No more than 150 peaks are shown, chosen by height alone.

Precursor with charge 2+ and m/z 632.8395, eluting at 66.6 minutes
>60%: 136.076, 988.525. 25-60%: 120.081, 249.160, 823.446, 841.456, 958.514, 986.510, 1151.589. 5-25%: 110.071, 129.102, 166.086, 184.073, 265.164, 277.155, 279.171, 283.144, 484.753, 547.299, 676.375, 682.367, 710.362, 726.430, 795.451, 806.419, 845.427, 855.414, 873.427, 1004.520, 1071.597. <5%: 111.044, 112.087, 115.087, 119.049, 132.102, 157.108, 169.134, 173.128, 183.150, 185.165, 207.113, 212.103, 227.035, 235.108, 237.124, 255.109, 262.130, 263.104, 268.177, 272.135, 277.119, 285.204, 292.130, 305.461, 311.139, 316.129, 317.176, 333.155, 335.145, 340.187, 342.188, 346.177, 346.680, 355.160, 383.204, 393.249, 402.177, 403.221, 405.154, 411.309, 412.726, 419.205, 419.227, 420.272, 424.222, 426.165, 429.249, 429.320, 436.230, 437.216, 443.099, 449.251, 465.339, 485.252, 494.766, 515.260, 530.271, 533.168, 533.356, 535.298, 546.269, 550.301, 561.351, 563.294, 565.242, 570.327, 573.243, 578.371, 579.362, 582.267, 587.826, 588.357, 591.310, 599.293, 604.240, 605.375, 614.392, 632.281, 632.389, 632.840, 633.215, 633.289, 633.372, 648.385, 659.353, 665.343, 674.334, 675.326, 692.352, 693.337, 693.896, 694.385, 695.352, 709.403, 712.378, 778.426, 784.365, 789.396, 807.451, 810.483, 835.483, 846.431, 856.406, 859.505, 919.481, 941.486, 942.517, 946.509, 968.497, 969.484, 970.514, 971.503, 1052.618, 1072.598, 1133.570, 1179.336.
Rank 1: LYFDRKYLF
Reliability: confident
Molecular formula: C64H89N13O14; Calculated mass: 1263.6652 Da; Share of listed intensity explained: 70%; Backbone bonds with an ion: 8 of 8; From protein: Gliomedin (GLDN, Q6ZMI3); Protein positions: 410-418; Species: Homo sapiens; Neutral mass: 1263.664 Da
What each peak is: 166.086 y1+ | 279.171 y2+ | 570.327 y4+ | 726.430 y5+ | 841.456 y6+ | 988.525 y7+ | 494.766 y7++ | 1151.589 y8+ | 277.155 b2+ | 424.222 b3+ | 695.352 b5+ | 823.446 b6+ | 986.510 b7+ | 550.301 b8++ | 709.403 y5-NH3+ | 970.514 y7-H2O+ | 971.503 y7-NH3+ | 1133.570 y8-H2O+ | 806.419 b6-NH3+ | 403.221 b6-H2O++ | 968.497 b7-H2O+ | 969.484 b7-NH3+ | 484.753 b7-H2O++ | 249.160 a2+ | 795.451 a6+ | 958.514 a7+ | 632.840 precursor++ | 235.108 internal FD-CO | 263.104 internal FD | 272.135 internal DR | 283.144 internal YF-CO | 285.204 internal RK | 311.139 internal YF | 419.205 internal FDR | 426.165 internal YFD | 547.299 internal FDRK | 561.351 internal RKYL | 563.294 internal DRKY | 582.267 internal YFDR | 112.087 Imm-R-NH3 | 120.081 Imm-F | 136.076 Imm-Y | 485.252 b7-H2O++ isotope

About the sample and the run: Sample origin: Homo sapiens. The peptides were not produced by a protease digestion step. The data come from orbitrap.